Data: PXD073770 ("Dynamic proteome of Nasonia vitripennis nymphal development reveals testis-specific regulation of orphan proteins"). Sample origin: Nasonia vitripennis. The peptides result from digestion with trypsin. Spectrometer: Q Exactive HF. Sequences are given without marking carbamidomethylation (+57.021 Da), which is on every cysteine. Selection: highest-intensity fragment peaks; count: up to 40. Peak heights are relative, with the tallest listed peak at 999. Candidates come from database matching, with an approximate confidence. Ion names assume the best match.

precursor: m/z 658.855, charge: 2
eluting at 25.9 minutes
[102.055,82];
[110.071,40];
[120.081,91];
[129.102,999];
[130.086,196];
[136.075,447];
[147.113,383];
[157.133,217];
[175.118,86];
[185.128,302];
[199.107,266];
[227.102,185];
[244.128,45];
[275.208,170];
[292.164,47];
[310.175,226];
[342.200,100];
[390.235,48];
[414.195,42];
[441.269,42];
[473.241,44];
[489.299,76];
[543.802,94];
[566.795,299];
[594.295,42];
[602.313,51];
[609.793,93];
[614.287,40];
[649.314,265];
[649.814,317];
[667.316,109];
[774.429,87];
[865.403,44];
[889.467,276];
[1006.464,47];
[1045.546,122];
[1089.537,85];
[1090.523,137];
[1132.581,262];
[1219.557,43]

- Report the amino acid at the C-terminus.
  K, that is, lysine.

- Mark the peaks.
  129.102 y1-18 | 147.113 y1 | 185.128 b2 | 566.795 y11(2+) | 889.467 y8 | 1132.581 y11 | 157.133 a2 | 130.086 y1-17 | 275.208 y2 | 1045.546 y10 | 774.429 y7 | 489.299 y4 | 602.313 y12(2+) | 390.235 y3 | 244.128 int SGV

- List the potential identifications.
  1. LASGVDDAVVDKK: near certain

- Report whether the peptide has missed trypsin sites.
  1 missed, following K12.

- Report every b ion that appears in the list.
  b2.